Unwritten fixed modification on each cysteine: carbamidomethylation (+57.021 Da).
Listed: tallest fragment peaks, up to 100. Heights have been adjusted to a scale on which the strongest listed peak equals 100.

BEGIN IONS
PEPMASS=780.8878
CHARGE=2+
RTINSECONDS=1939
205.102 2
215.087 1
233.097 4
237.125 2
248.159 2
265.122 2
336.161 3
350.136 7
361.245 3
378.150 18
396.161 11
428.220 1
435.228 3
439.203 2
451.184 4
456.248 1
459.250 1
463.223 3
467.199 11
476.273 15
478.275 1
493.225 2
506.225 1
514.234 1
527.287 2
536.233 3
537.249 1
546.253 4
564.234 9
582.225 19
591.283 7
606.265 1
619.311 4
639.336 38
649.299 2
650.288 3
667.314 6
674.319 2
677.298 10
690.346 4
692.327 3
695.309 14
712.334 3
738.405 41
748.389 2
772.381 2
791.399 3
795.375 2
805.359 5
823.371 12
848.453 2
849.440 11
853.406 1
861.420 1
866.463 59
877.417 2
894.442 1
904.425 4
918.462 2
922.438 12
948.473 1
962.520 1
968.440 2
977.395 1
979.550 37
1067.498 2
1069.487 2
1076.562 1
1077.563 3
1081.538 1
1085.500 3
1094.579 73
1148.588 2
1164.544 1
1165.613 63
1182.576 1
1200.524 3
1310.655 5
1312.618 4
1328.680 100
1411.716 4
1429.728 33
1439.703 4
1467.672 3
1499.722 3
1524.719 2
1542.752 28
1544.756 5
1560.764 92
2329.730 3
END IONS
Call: MTYADLQVYDLTK
Certainty: firm, 99%
Other candidates: none
Mods: none; Molecular formula: C70H109N15O23S; Monoisotopic mass: 1559.7541 Da; Precursor error: +4.4 ppm; Intensity explained: 85%; Bond coverage: 11 of 12; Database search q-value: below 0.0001; Observed mass: 1559.761 Da
Fragment assignments: {"y2 +TK": 248.159, "y3 +L": 361.245, "y4 +D": 476.273, "y5 +Y": 639.336, "y6 +V": 738.405, "y7 +Q": 866.463, "y8 +L": 979.550, "y9 +D": 1094.579, "y10 +A": 1165.613, "y11 +Y": 1328.680, "y12 +T": 1429.728, "b2 +MT": 233.097, "b3 +Y": 396.161, "b4 +A": 467.199, "b5 +D": 582.225, "b6 +L": 695.309, "b7 +Q": 823.371, "b8 +V": 922.438, "b9 +Y": 1085.500, "b10 +D": 1200.524, "y4-17": 459.250, "y7-18": 848.453, "y7-17": 849.440, "y8-17": 962.520, "y9-18": 1076.562, "y10-17": 1148.588, "y11-18": 1310.655, "y12-18": 1411.716, "b2-18": 215.087, "b3-18": 378.150, "b6-18": 677.298, "b7-18": 805.359, "b8-18": 904.425, "b9-18": 1067.498, "a2": 205.102, "a4": 439.203, "a6": 667.314, "a7": 795.375, "a8": 894.442, "prec-17^2": 772.381, "prec": 1560.764, "int(YAD)": 350.136, "int(TYAD)": 451.184, "int(DLQV)": 456.248, "int(YADL)": 463.223, "int(QVYD)": 506.225}

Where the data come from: Biological source: Phytophthora nicotianae. The sample: material: zoospore flagella membrane fraction; time: zoospore stage; medium: V8 liquid medium, then 2% water agar for 7 days, zoospores released in water; extract: membrane-enriched (Mem-PER), SDS-PAGE gel band in-gel tryptic digest. Proteolytic enzyme: trypsin. Instrument: timsTOF Pro.